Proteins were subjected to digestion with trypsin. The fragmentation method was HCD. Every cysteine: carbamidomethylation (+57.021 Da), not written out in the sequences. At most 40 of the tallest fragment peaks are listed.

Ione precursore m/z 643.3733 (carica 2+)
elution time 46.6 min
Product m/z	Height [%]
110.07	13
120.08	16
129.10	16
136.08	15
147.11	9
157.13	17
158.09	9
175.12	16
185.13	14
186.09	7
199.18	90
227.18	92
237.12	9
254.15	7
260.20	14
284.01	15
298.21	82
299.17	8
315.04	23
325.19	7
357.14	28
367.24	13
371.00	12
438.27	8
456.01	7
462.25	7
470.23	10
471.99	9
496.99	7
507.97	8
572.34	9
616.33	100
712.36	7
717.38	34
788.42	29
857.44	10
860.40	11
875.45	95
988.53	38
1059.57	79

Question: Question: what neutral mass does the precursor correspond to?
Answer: Neutral mass = 2 × (m/z − 1.00728) = 1284.732 Da.

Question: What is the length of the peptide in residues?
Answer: The peptide is 13 residues long.

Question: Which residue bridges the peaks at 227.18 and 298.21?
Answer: The distance between the peaks is 71.03, which fits the residue mass of alanine (A), 71.04.

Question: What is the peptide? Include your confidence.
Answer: ILALSATPGSDIK, probability 0.99

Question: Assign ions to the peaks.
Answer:
- 147.11: y1
- 260.20: y2
- 462.25: y4
- 616.33: y6
- 717.38: y7
- 788.42: y8
- 875.45: y9
- 988.53: y10
- 1059.57: y11
- 227.18: b2
- 298.21: b3
- 129.10: y1-H2O
- 857.44: y9-H2O
- 199.18: a2
- 157.13: internal LA-CO
- 185.13: internal LA
- 357.14: internal PGSD
- 470.23: internal PGSDI

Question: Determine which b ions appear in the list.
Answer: b2 and b3.

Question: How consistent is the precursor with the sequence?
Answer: That is an error of +2.4 ppm, since the calculated m/z is 643.3717.

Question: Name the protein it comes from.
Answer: Fanconi anemia group M protein (FANCM, Q8IYD8), residues 241 to 253.